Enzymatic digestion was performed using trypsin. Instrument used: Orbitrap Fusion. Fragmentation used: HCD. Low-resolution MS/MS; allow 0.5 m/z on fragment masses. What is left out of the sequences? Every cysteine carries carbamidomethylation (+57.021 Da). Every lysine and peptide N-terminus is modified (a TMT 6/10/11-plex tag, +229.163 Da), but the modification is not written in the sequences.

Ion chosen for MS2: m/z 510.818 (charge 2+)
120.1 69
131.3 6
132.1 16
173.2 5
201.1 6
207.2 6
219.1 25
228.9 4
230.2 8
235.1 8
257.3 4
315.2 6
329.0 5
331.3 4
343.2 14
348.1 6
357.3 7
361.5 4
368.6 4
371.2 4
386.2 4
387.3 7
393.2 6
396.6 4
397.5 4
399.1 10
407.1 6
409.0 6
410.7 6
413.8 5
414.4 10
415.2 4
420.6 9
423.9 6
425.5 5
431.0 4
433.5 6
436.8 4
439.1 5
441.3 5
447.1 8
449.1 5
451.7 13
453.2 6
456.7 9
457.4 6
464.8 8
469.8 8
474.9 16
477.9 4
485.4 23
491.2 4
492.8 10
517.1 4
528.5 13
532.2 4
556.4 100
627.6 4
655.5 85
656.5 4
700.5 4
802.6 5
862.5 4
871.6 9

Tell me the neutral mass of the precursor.
It comes to 1019.621 Da, via (m/z − 1.00728) × 2.

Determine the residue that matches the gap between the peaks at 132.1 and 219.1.
The separation is 87.0, consistent with serine (S) at residue mass 87.0.

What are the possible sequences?
LAAAVFSL, secure

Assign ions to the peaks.
132.1 [y1], 219.1 [y2], 343.2 [b1], 414.4 [b2], 485.4 [b3], 556.4 [b4], 655.5 [b5], 802.6 [b6], 871.6 [b7-H2O], 457.4 [a3], 120.1 [immonium F], 656.5 [b5 M+1]

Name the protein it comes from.
Outer mitochondrial transmembrane helix translocase (ATAD1, Q8NBU5), residues 173 to 180.

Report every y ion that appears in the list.
y1 and y2.

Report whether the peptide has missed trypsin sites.
None were missed.